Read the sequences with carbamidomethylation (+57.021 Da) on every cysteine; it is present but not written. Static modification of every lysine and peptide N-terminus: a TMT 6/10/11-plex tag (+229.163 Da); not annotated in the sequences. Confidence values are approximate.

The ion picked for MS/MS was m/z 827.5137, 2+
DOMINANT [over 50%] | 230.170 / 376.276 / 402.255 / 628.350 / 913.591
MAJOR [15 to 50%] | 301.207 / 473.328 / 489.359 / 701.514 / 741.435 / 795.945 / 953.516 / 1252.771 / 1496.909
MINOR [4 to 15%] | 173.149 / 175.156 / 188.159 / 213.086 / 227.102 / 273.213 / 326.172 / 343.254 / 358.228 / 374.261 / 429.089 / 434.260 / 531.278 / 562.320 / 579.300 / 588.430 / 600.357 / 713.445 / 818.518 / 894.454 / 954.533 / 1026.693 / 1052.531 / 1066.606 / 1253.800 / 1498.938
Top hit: ATPEIPDIVLK
P(correct): 99%
PTMs: only the fixed ones | Formula: C71[13C]8H134N14[15N]2O21 | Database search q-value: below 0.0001 | Order not shown by the fragments: P3-E4, P6-D7
Peak annotations: 376.276 (y1) | 489.359 (y2) | 588.430 (y3) | 701.514 (y4) | 913.591 (y6) | 1252.771 (y9) | 301.207 (b1) | 402.255 (b2) | 628.350 (b4) | 741.435 (b5) | 953.516 (b7) | 1066.606 (b8) | 273.213 (a1) | 374.261 (a2) | 600.357 (a4) | 713.445 (a5) | 213.086 (int. PD) | 227.102 (int. PE) | 326.172 (int. IPD) | 230.170 (tag ion)

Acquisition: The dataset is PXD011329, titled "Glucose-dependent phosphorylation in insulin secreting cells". Organism: Rattus norvegicus. The sample: strain: INS-1E; material: cell lysate; medium: Krebs-Ringer bicarbonate HEPES buffer; multiplexed conditions: high glucose 16.7 mM and low glucose 2.5 mM at 5, 30 and 60 min. Digestion of the proteins employed trypsin. The measurements were made on LTQ Orbitrap Elite.